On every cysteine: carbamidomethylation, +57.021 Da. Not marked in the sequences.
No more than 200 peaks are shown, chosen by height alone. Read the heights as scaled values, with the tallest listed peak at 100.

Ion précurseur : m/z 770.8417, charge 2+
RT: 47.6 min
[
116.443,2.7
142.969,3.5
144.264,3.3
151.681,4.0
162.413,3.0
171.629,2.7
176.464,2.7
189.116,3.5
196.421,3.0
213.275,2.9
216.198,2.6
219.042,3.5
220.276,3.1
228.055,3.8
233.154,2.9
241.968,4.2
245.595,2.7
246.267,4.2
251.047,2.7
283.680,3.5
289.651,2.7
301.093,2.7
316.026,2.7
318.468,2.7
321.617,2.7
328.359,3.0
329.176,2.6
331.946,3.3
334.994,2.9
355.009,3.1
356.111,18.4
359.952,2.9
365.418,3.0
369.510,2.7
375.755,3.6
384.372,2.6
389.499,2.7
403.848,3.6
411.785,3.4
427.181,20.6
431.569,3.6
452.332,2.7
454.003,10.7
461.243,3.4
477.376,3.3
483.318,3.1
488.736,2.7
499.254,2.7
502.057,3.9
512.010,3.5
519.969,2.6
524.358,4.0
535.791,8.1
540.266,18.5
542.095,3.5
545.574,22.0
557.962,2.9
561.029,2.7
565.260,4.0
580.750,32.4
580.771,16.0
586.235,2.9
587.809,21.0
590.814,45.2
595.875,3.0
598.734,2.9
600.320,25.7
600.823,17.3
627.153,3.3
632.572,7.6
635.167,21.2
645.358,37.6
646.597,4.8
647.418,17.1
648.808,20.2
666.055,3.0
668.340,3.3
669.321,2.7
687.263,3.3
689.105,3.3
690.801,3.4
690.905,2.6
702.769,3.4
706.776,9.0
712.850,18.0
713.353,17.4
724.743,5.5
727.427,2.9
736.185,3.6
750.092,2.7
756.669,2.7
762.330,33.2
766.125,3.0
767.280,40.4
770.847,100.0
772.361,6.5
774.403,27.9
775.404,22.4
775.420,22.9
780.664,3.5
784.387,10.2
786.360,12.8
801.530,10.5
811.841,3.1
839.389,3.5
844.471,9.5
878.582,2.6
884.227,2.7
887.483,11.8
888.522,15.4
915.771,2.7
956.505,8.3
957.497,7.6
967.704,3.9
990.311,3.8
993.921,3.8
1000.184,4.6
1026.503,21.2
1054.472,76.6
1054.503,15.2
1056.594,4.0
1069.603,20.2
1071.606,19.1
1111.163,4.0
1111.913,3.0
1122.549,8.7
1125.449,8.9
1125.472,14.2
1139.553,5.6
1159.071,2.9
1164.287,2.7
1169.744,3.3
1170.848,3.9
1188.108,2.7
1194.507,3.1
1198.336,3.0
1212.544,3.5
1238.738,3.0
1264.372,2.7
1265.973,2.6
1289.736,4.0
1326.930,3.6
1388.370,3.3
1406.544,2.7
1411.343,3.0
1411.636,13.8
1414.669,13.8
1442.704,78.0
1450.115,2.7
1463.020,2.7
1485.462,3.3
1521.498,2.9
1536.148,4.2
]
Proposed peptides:
  EDEIS[+79.9663]LEDLIER (99%)
Mods: phosphorylation on S5; Molecular formula: C61H102N15O29P; Calculated mass: 1539.6705 Da; Mass error: -1.1 ppm; Protein match: Zinc finger CCCH domain-containing protein 15 (ZC3H15, Q8WU90); Measured neutral mass: 1539.669 Da; Residues the ladder does not order: E3-I4, D8-R12
Peak identities:
mz,ion
770.85,p++
1054.47,y8
767.28,b6
645.36,y5
762.33,p-NH3++
774.40,y6
775.40,y6 M+1
648.81,y10++
356.11,b3-H2O
1411.64,y11
887.48,y7
956.51,y8-H3PO4
1139.55,b10-H3PO4

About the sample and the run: The sample is from Homo sapiens. Conditions of this sample: strain: HEK293T; material: cell lysate; extract: TiO2 phosphopeptide enrichment; genotype: GFP only (control). The proteins underwent trypsin digestion.